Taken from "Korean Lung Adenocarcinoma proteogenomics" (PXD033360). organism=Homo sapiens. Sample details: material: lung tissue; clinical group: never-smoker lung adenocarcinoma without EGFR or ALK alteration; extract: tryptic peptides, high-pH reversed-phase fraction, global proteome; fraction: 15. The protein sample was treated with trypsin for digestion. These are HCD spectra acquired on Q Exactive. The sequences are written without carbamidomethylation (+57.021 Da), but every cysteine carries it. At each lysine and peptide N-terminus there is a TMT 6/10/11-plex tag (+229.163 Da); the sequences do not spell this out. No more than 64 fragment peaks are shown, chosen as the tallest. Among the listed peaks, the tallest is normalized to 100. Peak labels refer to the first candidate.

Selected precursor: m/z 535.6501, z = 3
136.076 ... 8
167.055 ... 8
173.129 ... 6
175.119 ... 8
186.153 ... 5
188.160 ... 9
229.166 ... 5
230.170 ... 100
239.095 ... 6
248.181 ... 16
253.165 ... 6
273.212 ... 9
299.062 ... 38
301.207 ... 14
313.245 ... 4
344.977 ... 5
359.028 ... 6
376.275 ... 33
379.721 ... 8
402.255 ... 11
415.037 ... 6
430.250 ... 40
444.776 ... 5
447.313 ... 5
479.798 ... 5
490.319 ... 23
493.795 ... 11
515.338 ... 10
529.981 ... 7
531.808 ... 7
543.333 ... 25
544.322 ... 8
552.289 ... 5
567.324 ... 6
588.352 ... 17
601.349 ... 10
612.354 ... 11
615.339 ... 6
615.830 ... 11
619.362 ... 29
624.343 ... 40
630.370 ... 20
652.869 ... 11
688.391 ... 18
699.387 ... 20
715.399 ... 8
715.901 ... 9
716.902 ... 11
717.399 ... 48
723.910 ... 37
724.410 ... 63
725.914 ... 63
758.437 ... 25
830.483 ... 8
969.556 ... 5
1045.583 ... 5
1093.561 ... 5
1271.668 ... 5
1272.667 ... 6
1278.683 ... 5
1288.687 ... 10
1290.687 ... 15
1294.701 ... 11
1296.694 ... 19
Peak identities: y1 = 376.275, y2 = 490.319, y3 = 619.362, y5^2+ = 444.776, y7^2+ = 531.808, y8^2+ = 588.352, y9^2+ = 652.869, b1 = 301.207, b2 = 430.250, b3 = 543.333, b4 = 630.370, b5 = 717.399, b6 = 830.483, b7^2+ = 493.795, b9^2+ = 615.339, y3-H2O = 601.349, y4-NH3 = 758.437, y4-NH3^2+ = 379.721, y7-NH3 = 1045.583, b4-H2O = 612.354, b5-H2O = 699.387, b7-NH3 = 969.556, a1 = 273.212, a2 = 402.255, a3 = 515.338, tag ion = 230.170
Best hit: AEISSIRENK [confident]
Modified residues: only the fixed ones
Bond coverage: 9 of 9
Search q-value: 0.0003
Protein: Ankycorbin (RAI14, Q9P0K7)
Location: 314-323